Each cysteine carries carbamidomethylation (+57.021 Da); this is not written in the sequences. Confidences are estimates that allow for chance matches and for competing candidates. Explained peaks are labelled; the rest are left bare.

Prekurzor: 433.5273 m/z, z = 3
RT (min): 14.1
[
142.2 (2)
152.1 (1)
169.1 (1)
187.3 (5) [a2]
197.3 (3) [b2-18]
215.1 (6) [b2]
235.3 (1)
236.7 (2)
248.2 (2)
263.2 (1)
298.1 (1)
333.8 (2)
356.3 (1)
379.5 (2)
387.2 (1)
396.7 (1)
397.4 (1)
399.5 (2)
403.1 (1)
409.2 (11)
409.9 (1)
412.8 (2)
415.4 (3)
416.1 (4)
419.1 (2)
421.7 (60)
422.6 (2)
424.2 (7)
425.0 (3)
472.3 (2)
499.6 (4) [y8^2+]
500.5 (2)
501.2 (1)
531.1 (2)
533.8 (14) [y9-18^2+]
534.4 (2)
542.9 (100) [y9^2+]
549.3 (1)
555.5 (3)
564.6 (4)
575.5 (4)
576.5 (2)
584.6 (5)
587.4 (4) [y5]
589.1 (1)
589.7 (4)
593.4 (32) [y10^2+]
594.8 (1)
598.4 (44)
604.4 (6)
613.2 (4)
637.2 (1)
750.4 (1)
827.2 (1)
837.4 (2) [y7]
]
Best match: LTSCSYDSHTK
Chance of being right: 0.99
Matched intensity: 45%; Bond coverage: 5 of 10; Precursor neutral mass: 1297.560 Da; Order taken from the database: S5-Y6, D7-K11

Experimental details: organism=Verticillium longisporum. Conditions of this sample: strain: Vl43; material: culture supernatant (exoproteome); medium: simulated xylem medium; time: 4 days in test medium after 4 days pre-culture. Digestion was done with trypsin. Run on LTQ Orbitrap Velos, fragmented with CID. MS2 resolution: low (0.5 m/z tolerance).